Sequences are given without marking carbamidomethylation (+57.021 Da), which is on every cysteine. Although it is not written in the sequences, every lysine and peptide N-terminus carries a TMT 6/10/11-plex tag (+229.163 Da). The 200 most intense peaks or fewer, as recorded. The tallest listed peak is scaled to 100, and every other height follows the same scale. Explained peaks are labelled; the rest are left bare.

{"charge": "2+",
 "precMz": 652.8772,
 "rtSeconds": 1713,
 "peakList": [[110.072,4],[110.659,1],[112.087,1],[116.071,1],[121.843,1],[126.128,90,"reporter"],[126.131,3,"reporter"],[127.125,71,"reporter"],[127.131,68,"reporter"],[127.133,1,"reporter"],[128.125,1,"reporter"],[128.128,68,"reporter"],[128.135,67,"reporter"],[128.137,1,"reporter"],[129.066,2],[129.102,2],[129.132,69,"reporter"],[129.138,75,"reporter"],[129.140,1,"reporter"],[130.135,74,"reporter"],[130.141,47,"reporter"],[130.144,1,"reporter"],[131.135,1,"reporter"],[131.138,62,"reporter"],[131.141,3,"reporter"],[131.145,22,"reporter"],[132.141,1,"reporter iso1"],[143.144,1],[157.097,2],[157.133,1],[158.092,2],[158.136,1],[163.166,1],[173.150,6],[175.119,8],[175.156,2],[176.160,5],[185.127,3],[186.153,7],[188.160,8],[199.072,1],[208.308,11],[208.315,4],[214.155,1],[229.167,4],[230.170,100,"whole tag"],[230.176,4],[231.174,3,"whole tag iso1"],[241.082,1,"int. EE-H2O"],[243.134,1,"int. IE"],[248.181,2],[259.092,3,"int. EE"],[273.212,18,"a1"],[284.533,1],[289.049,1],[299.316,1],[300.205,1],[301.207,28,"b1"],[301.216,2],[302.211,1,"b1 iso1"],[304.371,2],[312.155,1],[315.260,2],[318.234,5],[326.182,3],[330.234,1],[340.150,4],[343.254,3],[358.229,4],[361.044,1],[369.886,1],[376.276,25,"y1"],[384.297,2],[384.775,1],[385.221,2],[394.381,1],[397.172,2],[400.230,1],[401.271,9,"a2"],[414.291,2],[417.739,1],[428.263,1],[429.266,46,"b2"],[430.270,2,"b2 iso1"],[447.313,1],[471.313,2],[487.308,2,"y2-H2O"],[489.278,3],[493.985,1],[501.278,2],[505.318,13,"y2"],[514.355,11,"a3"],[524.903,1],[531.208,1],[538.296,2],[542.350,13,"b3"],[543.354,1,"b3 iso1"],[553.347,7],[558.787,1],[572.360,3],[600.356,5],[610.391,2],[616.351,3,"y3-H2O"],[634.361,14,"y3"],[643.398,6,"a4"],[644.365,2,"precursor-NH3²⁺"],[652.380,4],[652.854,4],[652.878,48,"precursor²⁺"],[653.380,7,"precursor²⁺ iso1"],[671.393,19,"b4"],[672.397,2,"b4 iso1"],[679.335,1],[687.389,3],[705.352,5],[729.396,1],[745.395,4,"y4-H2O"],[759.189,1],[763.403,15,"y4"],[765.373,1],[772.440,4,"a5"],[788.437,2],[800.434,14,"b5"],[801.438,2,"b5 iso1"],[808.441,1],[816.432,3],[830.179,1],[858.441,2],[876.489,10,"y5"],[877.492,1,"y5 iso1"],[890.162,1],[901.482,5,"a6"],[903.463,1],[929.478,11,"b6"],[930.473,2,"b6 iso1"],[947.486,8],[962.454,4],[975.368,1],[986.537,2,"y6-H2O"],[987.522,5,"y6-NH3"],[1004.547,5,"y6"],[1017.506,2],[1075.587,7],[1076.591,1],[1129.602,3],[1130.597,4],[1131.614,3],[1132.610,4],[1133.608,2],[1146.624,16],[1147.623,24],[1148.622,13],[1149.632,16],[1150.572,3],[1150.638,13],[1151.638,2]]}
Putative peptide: AQIEEEK
Reliability: 50%
Other possibilities: AQLEEEK, probability 50%
The I/L forms fit the peaks equally well.
Precursor neutral mass: 1303.740 Da
Probable second peptide in the scan: LAGESESNLR, 2+, precursor 652.85. Ions: y1 175.119; b2 414.291; b3 471.313; y4 489.278; b4 600.356; b5 687.389; y6 705.352; b6 816.432; b7 903.463; y9 962.454; b8 1017.506

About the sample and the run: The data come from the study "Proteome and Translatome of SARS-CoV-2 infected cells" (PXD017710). Species of origin: Homo sapiens. Experimental condition: run type: fraction series; material: cells; fraction: 1. Enzyme: trypsin. Measured on Q Exactive HF (HCD).